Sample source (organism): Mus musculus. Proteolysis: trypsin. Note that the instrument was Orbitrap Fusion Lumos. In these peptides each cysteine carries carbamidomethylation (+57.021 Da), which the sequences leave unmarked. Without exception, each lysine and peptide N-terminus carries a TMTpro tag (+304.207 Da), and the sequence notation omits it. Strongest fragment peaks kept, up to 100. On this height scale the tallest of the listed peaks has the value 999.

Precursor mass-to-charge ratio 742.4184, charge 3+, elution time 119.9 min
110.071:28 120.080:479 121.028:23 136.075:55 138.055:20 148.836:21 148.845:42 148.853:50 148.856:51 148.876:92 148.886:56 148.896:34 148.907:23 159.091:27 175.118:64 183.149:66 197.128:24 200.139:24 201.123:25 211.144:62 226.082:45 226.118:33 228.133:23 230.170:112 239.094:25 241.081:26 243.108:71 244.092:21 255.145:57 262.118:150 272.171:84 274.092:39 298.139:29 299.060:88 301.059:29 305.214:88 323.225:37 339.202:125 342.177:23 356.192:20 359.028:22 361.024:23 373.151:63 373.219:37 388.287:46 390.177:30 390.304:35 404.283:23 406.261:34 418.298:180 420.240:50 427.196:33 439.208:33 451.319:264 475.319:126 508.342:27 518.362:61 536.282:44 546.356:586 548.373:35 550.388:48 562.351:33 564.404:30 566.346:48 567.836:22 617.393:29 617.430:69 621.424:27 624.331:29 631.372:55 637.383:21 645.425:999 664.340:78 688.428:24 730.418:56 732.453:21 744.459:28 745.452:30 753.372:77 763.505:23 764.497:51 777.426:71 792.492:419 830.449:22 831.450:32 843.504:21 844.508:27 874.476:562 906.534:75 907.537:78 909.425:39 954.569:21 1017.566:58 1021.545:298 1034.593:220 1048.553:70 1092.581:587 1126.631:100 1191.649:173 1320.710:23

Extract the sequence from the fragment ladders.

The neutral mass calculated from the precursor m/z 742.4184 and charge 3+ is 2224.233 Da.

In the y series, reading runs from the C-terminus and begins at water plus a proton (19.018):
y1 175.118: +156.100 = R
y2 272.171: +97.053 = P
y3 373.219: +101.048 = T
y4 536.282: +163.063 = Y
y5 664.340: +128.058 = Q
y6 777.426: +113.086 = L/I
y7 874.476: +97.050 = P
y8 1021.545: +147.069 = F
y9 1092.581: +71.036 = A
y10 1191.649: +99.068 = V
How far from the last y ion to MH+? 1033.59 = a gap of unknown composition

Reading the b ions from the N-terminus, with a proton (1.007) as the start:
b1 418.298: +417.291 = L/I with the terminal +304.21
b2 475.319: +57.021 = G
b3 546.356: +71.037 = A
b4 645.425: +99.069 = V
b5 792.492: +147.067 = F
b6 906.534: +114.042 = N
b7 1034.593: +128.059 = Q

The peptide LGAVFNQVAFPLQYTPR is the match, with a theoretical mass of 2224.233 Da. The mass differences alone cannot distinguish L from I.

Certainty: near certain
Ion assignments:
imm(F): 120.080
imm(Y): 136.075
y1: 175.118
int. PL-CO: 183.149
int. QV-CO: 200.139
int. PL: 211.144
int. QV: 228.133
int. NQ: 243.108
y2-NH3: 255.145
int. FN: 262.118
y2: 272.171
intact tag: 305.214
int. PLQ: 339.202
int. NQV: 342.177
y3-NH3: 356.192
y3: 373.219
int. FNQ: 390.177
a1: 390.304
b1: 418.298
b2: 475.319
a3: 518.362
y4: 536.282
b3: 546.356
a4: 617.430
b4: 645.425
y5: 664.340
a5: 764.497
y6: 777.426
b5: 792.492
y7: 874.476
b6: 906.534
b6 isotope: 907.537
b7-NH3: 1017.566
y8: 1021.545
b7: 1034.593
y9: 1092.581
y10: 1191.649